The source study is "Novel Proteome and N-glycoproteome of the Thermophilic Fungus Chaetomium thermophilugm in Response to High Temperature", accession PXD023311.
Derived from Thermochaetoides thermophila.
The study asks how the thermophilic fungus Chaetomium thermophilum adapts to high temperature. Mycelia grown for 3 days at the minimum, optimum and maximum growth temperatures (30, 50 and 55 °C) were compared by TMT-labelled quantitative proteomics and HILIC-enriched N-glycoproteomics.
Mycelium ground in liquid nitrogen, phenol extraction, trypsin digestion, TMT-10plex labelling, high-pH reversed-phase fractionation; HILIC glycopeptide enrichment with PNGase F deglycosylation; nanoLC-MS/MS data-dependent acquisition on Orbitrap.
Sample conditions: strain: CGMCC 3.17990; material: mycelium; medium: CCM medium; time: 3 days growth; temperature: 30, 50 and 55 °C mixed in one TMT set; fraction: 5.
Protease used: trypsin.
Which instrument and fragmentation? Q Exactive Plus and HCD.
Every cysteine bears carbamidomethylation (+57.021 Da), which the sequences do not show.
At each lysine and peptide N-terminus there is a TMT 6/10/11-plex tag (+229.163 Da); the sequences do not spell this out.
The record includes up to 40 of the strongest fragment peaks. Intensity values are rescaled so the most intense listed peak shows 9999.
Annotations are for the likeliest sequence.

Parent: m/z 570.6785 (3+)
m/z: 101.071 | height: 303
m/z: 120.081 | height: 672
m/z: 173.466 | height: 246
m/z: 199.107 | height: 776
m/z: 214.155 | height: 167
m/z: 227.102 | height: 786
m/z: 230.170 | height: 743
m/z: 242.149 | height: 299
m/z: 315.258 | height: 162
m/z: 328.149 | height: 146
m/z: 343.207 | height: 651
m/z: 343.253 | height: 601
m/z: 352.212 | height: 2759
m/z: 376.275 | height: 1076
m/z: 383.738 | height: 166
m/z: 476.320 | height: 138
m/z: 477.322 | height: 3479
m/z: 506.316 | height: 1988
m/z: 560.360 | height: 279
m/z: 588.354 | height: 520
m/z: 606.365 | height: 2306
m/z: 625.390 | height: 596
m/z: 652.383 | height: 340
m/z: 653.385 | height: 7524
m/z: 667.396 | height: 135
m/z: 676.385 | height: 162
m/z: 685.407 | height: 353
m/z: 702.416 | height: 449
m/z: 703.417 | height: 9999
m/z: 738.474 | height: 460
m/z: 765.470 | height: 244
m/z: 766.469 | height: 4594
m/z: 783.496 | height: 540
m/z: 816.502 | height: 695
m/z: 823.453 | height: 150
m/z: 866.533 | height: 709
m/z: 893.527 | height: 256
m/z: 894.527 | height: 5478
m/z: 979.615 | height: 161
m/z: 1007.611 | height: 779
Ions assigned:
  376.275 y1
  477.322 y2
  606.365 y3
  703.417 y4
  352.212 y4++
  816.502 y5
  343.253 b1
  506.316 b2
  653.385 b3
  766.469 b4
  894.527 b5
  1007.611 b6
  588.354 y3-H2O
  685.407 y4-H2O
  343.207 y4-H2O++
  315.258 a1
  625.390 a3
  738.474 a4
  866.533 a5
  979.615 a6
  199.107 PE-CO internal
  214.155 IQ-CO internal
  227.102 PE internal
  242.149 IQ internal
  328.149 PET internal
  101.071 imm. Q
  120.081 imm. F
  230.170 whole tag
Call: LYFIQLPETK 99%
Precursor mass error: -1.9 ppm; Explained intensity: 94%; Bonds covered: 9 of 9; Protein: Cleavage and polyadenylation specificity factor subunit 5 (CTHT_0025930, G0S693); Order not shown by the fragments: none